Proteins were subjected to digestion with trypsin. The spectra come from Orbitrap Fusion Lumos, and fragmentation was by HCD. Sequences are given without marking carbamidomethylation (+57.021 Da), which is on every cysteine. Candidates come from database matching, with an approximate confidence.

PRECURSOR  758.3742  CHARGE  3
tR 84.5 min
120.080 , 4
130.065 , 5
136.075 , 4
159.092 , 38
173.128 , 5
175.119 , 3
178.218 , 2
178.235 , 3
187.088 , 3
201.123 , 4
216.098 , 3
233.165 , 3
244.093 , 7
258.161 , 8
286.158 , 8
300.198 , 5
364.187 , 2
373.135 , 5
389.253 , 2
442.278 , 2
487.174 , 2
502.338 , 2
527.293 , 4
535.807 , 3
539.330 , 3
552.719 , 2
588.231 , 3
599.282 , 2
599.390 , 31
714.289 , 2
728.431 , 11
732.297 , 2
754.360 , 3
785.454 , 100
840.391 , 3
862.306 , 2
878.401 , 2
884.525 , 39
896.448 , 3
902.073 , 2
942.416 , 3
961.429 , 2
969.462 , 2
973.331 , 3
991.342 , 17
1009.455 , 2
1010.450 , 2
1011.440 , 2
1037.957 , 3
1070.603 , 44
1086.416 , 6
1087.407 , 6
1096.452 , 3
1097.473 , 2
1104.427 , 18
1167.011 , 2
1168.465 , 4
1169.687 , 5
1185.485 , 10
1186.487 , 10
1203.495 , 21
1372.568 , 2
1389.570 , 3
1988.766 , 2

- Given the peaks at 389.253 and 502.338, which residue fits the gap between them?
  Difference 113.085, in line with leucine or isoleucine (L/I) (residue mass 113.084).

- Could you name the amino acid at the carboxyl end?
  Arginine, i.e. R.

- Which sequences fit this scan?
  NEEGGTGCGELVWVGEPITLR [high]

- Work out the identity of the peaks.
  175.119 y1, 389.253 y3, 502.338 y4, 599.390 y5, 300.198 y5 2+, 728.431 y6, 785.454 y7, 884.525 y8, 1070.603 y9, 535.807 y9 2+, 1169.687 y10, 244.093 b2, 373.135 b3, 487.174 b5, 588.231 b6, 862.306 b9, 991.342 b10, 1104.427 b11, 1203.495 b12, 1389.570 b13, 527.293 y9-NH3 2+, 973.331 b10-H2O, 1086.416 b11-H2O, 1087.407 b11-NH3, 1185.485 b12-H2O, 1186.487 b12-NH3, 1372.568 b13-NH3, 216.098 a2, 258.161 internal VW-CO, 286.158 internal VW, 159.092 immonium W

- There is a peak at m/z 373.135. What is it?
  m/z: 373.135 | Ion: b3 | Description: the first 3 residues (NEE), charge 1+

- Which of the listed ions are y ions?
  y1, y3, y4, y5, y6, y7, y8, y9 and y10.

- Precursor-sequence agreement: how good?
  That is an error of +9.4 ppm, since the calculated m/z is 758.3671.